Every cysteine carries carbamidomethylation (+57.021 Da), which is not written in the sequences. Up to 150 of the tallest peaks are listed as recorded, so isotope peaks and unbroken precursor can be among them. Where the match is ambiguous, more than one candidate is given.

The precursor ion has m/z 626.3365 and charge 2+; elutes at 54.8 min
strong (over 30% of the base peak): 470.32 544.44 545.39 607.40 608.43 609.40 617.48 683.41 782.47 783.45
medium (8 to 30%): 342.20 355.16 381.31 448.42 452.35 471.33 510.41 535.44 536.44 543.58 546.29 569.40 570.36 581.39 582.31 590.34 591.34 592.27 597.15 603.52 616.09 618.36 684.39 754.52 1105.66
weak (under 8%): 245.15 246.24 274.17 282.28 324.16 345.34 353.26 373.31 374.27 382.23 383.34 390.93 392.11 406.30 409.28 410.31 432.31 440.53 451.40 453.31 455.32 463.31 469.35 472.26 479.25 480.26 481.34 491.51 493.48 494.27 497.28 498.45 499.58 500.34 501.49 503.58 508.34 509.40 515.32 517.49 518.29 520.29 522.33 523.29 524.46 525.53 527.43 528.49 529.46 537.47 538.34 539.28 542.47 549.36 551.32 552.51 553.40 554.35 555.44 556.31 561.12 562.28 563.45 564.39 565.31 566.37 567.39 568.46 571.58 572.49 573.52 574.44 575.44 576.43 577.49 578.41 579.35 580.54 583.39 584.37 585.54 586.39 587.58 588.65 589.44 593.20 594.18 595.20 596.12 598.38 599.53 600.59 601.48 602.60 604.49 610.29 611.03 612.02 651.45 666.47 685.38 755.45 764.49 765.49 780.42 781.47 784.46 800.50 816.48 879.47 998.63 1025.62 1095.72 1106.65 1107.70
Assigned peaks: 342.20 b7^2+, 355.16 y3-H2O, 373.31 y3, 452.35 y4-H2O, 455.32 a5, 470.32 y4, 471.33 y4 iso1, 536.44 b6-H2O, 569.40 y5, 570.36 y5 iso1, 617.48 prec-H2O^2+, 683.41 b7, 684.39 b7 iso1, 764.49 b8-H2O, 782.47 b8, 783.45 b8 iso1, 879.47 b9, 998.63 y10, 1105.66 b11, 1106.65 b11 iso1
Candidate sequences:
* RPGTAAEVPPEK (95%)
Modified residues: none; Formula: C54H90N16O18; Calculated mass: 1250.6619 Da; Bond coverage: 5 of 11; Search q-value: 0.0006; Source protein: Adipocyte enhancer-binding protein 1 (AEBP1, Q8IUX7); Species: Homo sapiens; Observed mass: 1250.658 Da; Residues whose order the peaks leave open: R1-P2, G3-E7, P10-E11

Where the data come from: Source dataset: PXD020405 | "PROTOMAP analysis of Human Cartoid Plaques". organism=Homo sapiens. Sample conditions: material: carotid atherosclerotic plaque tissue; clinical group: carotid atherosclerosis; method: SDS-PAGE in-gel tryptic digest, label-free LC-MS/MS; fraction: gel band 2. Cleaved with trypsin. Acquired with CID fragmentation. Low-resolution MS/MS; allow 0.5 m/z on fragment masses.